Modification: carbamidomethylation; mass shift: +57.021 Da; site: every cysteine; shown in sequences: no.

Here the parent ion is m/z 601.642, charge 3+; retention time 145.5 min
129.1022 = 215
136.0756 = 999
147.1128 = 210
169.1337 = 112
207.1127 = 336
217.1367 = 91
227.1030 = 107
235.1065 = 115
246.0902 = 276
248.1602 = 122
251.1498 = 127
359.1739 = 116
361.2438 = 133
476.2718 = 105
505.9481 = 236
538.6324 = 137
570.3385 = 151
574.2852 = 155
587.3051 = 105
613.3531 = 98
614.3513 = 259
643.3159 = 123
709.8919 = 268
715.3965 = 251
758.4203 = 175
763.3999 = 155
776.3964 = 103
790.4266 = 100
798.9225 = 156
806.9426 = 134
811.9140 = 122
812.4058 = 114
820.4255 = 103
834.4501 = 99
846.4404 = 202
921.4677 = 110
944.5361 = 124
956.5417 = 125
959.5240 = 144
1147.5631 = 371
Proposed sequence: (carb)-YAKLHPEMSNLDLTK
Confidence: almost certain, 99%
Theoretical neutral mass: 1801.9033 Da
Matched intensity: 39%
Bond coverage: 9 of 14
Protein's organism: Homo sapiens
Precursor neutral mass: 1801.904 Da
Order not shown by the fragments: K3-H5, P6-E7, S9-L11
Peak assignments: 136.08 immonium Y, 1147.56 y_10, 129.10 y_1-H2O, 147.11 y_1, 798.92 y_14²⁺, 574.29 y_10²⁺, 763.40 y_13²⁺, 361.24 y_3, 248.16 y_2, 921.47 y_8, 476.27 y_4, 790.43 y_7

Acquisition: Sample: Homo sapiens. The digestion used trypsin. Note that fragmentation was by HCD.